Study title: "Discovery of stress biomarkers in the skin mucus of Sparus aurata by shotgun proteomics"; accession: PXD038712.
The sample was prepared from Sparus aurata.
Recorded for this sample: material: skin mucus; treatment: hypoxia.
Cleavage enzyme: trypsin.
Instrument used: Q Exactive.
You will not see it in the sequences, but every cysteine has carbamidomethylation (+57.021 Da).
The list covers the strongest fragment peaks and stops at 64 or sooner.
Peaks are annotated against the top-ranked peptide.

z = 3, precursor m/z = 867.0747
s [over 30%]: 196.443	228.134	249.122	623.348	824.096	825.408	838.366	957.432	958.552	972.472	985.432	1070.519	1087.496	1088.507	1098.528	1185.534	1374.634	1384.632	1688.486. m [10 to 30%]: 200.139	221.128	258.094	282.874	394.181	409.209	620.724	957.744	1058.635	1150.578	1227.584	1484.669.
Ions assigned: 623.348 y5, 825.408 y7 +SD, 972.472 y8 +F, 1087.496 y9 +D, 394.181 b4, 838.366 b8, 985.432 b9 +F, 1098.528 b10 +I, 1384.632 b13 +QGT, 1484.669 y13-NH3, 957.432 a9, 1070.519 a10, 1088.507 y9 13C
Suggested sequence: HGAQLSEDFIQGTQDFSDTSFIR
Estimated confidence: 90%
Other possibilities: none found
Elemental formula: C113H167N31O40
Share of listed intensity explained: 50%
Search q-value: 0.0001
Protein match: Angiotensinogen (AGT, A0A671TR53)
Location: 191-213
Measured neutral mass: 2598.202 Da
Residues the ladder does not order: H1-Q4, L5-D8, Q11-T13, S17-D18, T19-R23